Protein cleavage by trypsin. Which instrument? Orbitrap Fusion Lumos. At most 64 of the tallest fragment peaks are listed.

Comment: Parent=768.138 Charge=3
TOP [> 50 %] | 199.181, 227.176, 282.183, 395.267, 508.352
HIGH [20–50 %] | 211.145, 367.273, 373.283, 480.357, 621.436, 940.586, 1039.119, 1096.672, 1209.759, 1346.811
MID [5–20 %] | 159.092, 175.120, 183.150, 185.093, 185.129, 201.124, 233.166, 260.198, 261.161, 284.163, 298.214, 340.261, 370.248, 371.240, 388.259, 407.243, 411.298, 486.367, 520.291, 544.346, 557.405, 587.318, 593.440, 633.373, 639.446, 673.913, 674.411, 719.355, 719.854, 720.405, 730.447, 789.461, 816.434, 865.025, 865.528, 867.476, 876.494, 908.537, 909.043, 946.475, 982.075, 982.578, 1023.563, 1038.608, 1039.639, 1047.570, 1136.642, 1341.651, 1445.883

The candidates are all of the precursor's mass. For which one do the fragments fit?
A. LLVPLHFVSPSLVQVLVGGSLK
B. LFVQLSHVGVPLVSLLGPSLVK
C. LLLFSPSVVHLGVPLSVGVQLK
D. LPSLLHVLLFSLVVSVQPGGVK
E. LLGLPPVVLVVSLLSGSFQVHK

LLLFSPSVVHLGVPLSVGVQLK, labeled C.

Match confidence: 99%
What each peak is:
y2: 260.198
y3: 388.259
y5: 544.346
y7: 730.447
y9: 940.586
y10: 1039.639
y11: 1096.672
y12: 1209.759
y13: 1346.811
y13 2+: 673.913
y14: 1445.883
y17 2+: 865.025
y19 2+: 982.075
y20 2+: 1038.608
b2: 227.176
b3: 340.261
b18 2+: 908.537
y3-H2O: 370.248
a2: 199.181
internal PSV: 284.163
internal VHLG: 407.243
internal PSVVH: 520.291
internal PSVVHL: 633.373
y13 2+ isotope: 674.411
y17 2+ isotope: 865.528
b18 2+ isotope: 909.043
y19 2+ isotope: 982.578